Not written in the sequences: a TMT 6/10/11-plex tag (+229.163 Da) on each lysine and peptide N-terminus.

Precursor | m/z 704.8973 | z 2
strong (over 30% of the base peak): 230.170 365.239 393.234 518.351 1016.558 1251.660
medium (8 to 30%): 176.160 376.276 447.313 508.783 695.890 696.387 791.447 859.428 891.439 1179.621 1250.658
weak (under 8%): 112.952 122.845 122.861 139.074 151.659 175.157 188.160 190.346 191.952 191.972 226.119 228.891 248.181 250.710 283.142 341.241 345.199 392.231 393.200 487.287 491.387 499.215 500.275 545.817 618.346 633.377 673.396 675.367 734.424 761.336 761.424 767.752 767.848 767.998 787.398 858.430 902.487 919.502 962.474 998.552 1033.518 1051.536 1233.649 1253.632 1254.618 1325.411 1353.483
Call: YPQGTDAAK
Match confidence: secure
Alternatives: -
PTMs: only the fixed ones | Molecular formula: C57[13C]8H103N13[15N]2O19 | Theoretical neutral mass: 1407.7764 Da | Mass error: +2.6 ppm | Share of listed intensity explained: 68% | Cleavages seen: 8 of 8 | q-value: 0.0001
Fragment annotation: y8 at 1016.558 | b1 at 393.234 | whole tag at 230.170 | a1 at 365.239 | y3 at 518.351 | y6 at 791.447 | y8 2+ at 508.783 | y1 at 376.276 | b6 at 891.439 | precursor-NH3 2+ at 696.387 | y2 at 447.313 | precursor-H2O 2+ at 695.890 | y4 at 633.377 | b8 at 1033.518 | b3 at 618.346 | int PQ at 226.119 | y8-NH3 2+ at 500.275 | y7 at 919.502 | b4 at 675.367 | y8-H2O at 998.552 | int PQGTD at 499.215 | b7 at 962.474 | y5 at 734.424 | int PQG at 283.142 | y7-NH3 at 902.487

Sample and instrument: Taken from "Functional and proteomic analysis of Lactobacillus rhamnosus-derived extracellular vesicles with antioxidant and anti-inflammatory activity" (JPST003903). Sample species: Lacticaseibacillus rhamnosus. The sample: strain: BS-Pro-8 (KCTC 15876BP); material: bacterial vesicles (extracellular vesicles and cell-derived vesicles, pooled); method: TMT 6-plex, nano-LC C18, Orbitrap Exploris 480; tmt channels: extracellular vesicles and cell-derived vesicles. Protease: trypsin. Spectra were acquired by HCD fragmentation.